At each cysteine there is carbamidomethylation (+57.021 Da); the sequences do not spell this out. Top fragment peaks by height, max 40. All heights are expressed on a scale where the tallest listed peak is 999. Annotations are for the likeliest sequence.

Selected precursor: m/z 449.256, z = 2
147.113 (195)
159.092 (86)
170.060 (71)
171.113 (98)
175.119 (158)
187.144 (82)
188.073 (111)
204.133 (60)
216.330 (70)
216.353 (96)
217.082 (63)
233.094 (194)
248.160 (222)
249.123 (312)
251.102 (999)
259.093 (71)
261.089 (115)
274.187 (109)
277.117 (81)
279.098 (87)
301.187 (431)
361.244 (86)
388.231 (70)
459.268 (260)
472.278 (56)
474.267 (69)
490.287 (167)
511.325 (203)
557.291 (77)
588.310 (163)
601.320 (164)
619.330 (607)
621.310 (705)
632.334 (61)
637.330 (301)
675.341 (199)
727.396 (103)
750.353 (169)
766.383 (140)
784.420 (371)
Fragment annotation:
147.113,y1
204.133,y2
301.187,y3
511.325,y5
727.396,y7
784.420,y8
171.113,b2
Proposed peptides:
#1 IGSEPLPGK (prob. 99%)
Chemical formula: C40H68N10O13
Share of listed intensity explained: 19%
Source protein: Cancer-related nucleoside-triphosphatase homolog (NTPCR, Q1LZ78)
Residues: 65-73
Protein's organism: Bos taurus
Residues the ladder does not order: S3-E4, P5-L6
Probable second peptide in the scan: IKGEELSEANVR, 3+, precursor 448.91. Ions: y1 175.119, y2 274.187, y3 388.231, y4 459.268, b5 557.291, y5 588.310, y6 675.341

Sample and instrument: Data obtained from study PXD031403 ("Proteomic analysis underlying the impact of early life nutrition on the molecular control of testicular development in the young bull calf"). Organism(s): Bos taurus. Experimental condition: material: testes parenchyma. Digest: trypsin. Acquired on Q Exactive with HCD.